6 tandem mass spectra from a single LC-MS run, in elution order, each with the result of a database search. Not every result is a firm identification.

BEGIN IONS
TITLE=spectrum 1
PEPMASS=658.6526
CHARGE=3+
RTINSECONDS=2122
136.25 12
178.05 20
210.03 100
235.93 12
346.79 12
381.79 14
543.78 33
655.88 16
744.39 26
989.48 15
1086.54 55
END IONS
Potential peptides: unassigned
Measured neutral mass: 1972.936 Da

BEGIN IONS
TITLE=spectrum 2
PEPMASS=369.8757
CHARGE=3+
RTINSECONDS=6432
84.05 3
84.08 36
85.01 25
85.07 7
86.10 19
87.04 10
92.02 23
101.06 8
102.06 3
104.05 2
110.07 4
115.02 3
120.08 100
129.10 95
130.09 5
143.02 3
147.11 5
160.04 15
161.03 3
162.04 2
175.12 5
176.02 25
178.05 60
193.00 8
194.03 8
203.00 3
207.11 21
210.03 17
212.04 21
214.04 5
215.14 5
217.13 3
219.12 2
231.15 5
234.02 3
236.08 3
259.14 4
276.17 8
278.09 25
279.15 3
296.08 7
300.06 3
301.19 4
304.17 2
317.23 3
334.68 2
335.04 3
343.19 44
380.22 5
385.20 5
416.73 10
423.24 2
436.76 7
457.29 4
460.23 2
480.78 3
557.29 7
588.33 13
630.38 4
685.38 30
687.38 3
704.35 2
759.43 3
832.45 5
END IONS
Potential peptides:
1. FKFPMRPGK [confident, 99%]
Mods: none
Formula: C53H82N14O10S
Theoretical neutral mass: 1106.6059 Da
Precursor error: -0.6 ppm
Measured neutral mass: 1106.605 Da
Assignments: 84.08 immonium K-NH3, 104.05 immonium M, 120.08 immonium F, 129.10 y1-H2O, 130.09 y1-NH3, 147.11 y1, 259.14 b2-NH3, 276.17 b2, 301.19 y3, 334.68 y6-NH3(2+), 343.19 y6(2+), 385.20 int(PMR), 416.73 y7(2+), 423.24 b3, 457.29 y4, 480.78 y8(2+), 588.33 y5, 685.38 y6, 832.45 y7

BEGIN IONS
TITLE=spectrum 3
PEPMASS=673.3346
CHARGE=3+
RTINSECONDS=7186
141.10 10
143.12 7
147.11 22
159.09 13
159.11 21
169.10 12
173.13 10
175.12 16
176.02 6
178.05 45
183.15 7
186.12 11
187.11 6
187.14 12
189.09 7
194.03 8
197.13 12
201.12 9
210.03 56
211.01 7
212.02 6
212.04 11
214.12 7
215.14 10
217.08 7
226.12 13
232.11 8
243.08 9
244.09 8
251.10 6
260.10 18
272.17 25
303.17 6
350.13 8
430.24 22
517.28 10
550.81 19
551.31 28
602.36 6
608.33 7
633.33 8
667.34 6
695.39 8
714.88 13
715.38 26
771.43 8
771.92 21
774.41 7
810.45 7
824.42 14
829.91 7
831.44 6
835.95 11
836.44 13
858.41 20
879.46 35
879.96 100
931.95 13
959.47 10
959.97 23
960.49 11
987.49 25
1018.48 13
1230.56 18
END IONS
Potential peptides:
1. VC[Carbamidomethyl]SELN[Deamidated]VDGLRGDIVTNR [fairly confident, 90%]
Mods: carbamidomethylation on C2 and deamidation on N6
Formula: C82H140N26O31S
Theoretical neutral mass: 2016.9899 Da
Precursor error: -3.9 ppm
Measured neutral mass: 2016.982 Da
Assignments: 175.12 y1, 232.11 a2, 260.10 b2, 550.81 y10(2+), 602.36 y5, 608.33 y11(2+), 667.34 precursor-H2O(3+), 715.38 y13(2+), 771.92 y14(2+), 774.41 y7, 836.44 y15(2+), 879.96 y16(2+), 959.97 y17(2+)

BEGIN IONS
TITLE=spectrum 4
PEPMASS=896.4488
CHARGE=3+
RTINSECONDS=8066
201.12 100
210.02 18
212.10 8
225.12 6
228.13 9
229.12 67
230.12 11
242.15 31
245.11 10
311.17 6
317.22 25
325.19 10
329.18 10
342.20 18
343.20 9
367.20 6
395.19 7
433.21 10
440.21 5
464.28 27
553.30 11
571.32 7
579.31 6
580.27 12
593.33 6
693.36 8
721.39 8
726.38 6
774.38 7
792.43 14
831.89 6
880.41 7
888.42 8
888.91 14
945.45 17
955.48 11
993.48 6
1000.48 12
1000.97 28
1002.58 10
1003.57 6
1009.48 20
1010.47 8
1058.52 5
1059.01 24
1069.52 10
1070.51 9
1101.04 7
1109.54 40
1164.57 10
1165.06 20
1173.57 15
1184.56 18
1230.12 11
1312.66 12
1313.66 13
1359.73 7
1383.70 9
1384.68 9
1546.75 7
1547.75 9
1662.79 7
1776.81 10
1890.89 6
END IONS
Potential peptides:
1. DILQTVQLN[Deamidated]DYAKDNYAQEFGIK [tentative, 40%]
2. DILQTVQLNDYAKDN[Deamidated]YAQEFGIK [doubtful, 10%]
Measured neutral mass: 2686.325 Da
Assignments, taking the likeliest candidate: 201.12 a2, 228.13 int(VQ), 229.12 b2, 242.15 int(LQ), 311.17 int(QTV-H2O), 317.22 y3, 325.19 int(LQT-H2O), 329.18 int(QTV), 342.20 b3, 343.20 int(LQT), 464.28 y4, 553.30 b5-H2O, 571.32 b5, 593.33 y5, 721.39 y6, 792.43 y7, 880.41 y15-NH3(2+), 888.91 y15(2+), 945.45 y16(2+), 955.48 y8, 1000.48 y17-H2O(2+), 1000.97 y17-NH3(2+), 1009.48 y17(2+), 1059.01 y18(2+), 1069.52 y9, 1101.04 y19-NH3(2+), 1109.54 y19(2+), 1164.57 y20-H2O(2+), 1165.06 y20-NH3(2+), 1173.57 y20(2+), 1184.56 y10, 1230.12 y21(2+), 1312.66 y11, 1313.66 y11 M+1, 1383.70 y12, 1546.75 y13, 1547.75 y13 M+1, 1776.81 y15

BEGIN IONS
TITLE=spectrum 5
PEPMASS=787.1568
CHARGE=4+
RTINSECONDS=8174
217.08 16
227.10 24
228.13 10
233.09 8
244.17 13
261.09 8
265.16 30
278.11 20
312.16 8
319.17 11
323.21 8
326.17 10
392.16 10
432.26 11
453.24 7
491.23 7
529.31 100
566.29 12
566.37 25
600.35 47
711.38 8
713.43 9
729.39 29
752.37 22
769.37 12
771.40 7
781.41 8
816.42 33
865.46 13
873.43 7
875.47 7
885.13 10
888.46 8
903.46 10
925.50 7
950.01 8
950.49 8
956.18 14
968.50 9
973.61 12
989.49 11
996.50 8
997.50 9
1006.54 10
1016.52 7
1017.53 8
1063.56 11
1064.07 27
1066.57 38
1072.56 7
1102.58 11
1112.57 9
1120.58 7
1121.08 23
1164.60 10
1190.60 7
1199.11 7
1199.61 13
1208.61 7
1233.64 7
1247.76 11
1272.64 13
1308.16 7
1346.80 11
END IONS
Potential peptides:
1. YNNVLLDGRPMRLEILGGNN[Deamidated]SSEAPLSGR as its M+2 isotope [tentative, 55%]
2. YNNVLLDGRPMRLEILGGN[Deamidated]NSSEAPLSGR as its M+2 isotope [doubtful, 30%]
Measured neutral mass: 3144.598 Da (M+2 peak)
Assignments, taking the likeliest candidate: 217.08 int(SE), 228.13 int(LGG), 261.09 b2-NH3, 265.16 y5(2+), 278.11 b2, 319.17 y3, 392.16 b3, 432.26 y4, 491.23 b4, 529.31 y5, 600.35 y6, 711.38 y7-H2O, 729.39 y7, 771.40 y22(3+), 816.42 y8, 885.13 y25(3+), 903.46 y9, 956.18 y27(3+), 1006.54 b18(2+), 1063.56 b19(2+), 1064.07 b19(2+) M+1, 1112.57 b20-NH3(2+), 1121.08 b20(2+), 1164.60 b21(2+), 1199.11 b22-H2O(2+), 1199.61 b22-NH3(2+), 1272.64 b23(2+), 1308.16 b24(2+)

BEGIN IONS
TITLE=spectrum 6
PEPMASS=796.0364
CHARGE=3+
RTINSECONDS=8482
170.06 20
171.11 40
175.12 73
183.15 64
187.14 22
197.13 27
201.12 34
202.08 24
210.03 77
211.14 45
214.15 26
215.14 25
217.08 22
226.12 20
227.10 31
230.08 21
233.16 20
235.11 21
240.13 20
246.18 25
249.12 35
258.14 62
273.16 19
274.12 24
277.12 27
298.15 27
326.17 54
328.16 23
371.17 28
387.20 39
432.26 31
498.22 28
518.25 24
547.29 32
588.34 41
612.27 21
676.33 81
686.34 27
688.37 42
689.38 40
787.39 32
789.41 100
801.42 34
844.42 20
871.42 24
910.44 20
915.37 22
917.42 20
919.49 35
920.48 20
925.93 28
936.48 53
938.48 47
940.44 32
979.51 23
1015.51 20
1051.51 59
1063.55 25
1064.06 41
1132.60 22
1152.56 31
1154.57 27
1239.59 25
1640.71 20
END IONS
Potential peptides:
1. GLMSFPLDGNN[Deamidated]STDFIEDWVK [tentative, 50%]
2. GLMSFPLDGN[Deamidated]NSTDFIEDWVK [tentative, 45%]
Measured neutral mass: 2385.087 Da
Assignments, taking the likeliest candidate: 171.11 b2, 246.18 y2, 326.17 int(PLD), 371.17 b4-H2O, 432.26 y3, 518.25 b5-H2O, 547.29 y4, 676.33 y5, 789.41 y6, 925.93 y16(2+), 936.48 y7, 1051.51 y8, 1152.56 y9, 1239.59 y10, 1640.71 y14

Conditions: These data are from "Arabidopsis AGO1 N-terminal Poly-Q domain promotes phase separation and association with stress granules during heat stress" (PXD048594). Derived from Arabidopsis thaliana. Sample details: material: seedlings, GFP immunoprecipitate. The peptides result from digestion with trypsin. Analysis was carried out on Q Exactive Plus.